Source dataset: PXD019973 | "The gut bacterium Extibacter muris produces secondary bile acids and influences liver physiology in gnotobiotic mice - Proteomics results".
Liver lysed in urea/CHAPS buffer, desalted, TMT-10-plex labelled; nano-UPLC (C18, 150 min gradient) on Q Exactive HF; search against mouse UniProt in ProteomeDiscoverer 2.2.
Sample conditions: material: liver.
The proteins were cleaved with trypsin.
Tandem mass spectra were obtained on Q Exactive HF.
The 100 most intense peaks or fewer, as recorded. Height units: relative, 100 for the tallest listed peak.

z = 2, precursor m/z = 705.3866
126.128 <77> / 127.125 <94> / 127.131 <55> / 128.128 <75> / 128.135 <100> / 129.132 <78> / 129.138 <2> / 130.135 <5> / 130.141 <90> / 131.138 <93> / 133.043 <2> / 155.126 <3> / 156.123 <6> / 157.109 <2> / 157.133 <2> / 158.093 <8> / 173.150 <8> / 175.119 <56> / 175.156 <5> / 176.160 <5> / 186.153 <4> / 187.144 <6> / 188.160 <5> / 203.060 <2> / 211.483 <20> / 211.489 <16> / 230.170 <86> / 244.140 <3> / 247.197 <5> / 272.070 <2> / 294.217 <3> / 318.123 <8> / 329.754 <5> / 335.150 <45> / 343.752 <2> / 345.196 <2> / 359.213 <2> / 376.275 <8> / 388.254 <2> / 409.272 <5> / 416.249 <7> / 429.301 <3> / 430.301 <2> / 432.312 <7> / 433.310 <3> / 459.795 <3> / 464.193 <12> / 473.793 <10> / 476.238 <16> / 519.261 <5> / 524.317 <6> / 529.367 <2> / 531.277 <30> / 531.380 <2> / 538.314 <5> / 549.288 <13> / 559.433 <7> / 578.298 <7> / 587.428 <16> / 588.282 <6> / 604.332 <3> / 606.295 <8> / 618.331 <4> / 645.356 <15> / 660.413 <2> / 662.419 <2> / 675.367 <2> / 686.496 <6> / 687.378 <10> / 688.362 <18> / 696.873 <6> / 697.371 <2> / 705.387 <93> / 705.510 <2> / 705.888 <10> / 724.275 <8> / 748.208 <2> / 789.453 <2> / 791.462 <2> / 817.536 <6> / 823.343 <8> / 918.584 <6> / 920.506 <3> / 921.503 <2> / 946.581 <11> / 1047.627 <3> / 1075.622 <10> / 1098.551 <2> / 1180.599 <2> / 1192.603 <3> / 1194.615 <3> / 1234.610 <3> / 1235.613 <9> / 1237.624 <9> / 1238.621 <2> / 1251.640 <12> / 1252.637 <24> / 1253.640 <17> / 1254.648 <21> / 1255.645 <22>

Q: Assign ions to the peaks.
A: y(1) at 175.12, y(2) at 335.15, y(3) at 464.19, y(5) at 724.28, y(6) at 823.34, b(1) at 587.43, b(2) at 686.50, b(3) at 817.54, b(4) at 946.58, b(4)^2 at 473.79, b(5) at 1075.62, b(5)^2 at 538.31, b(6)^2 at 618.33, y(1)-H2O at 157.11, y(1)-NH3 at 158.09, y(2)-NH3 at 318.12, a(1) at 559.43, a(4) at 918.58, a(5) at 1047.63, precursor-NH3^2 at 696.87, precursor^2 at 705.39, immonium C(cam) at 133.04, whole tag at 230.17, reporter ion at 126.13, reporter ion at 127.13, reporter ion at 127.13, reporter ion at 128.13, reporter ion at 128.14, reporter ion at 129.13, reporter ion at 129.14, reporter ion at 130.14, reporter ion at 130.14, reporter ion at 131.14, precursor-NH3^2 iso1 at 697.37, precursor^2 iso1 at 705.89

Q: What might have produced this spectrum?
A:
1) [TMT6plex]-K[TMT6plex]VMEEC[Carbamidomethyl]R - near certain

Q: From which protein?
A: Vesicle-associated membrane protein-associated protein B (Vapb, Q9QY76), residues 168 to 174.

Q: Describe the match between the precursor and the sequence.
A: That is an error of +1.0 ppm, since the calculated m/z is 705.3859.

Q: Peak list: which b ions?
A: b1, b2, b3, b4, b5 and b6.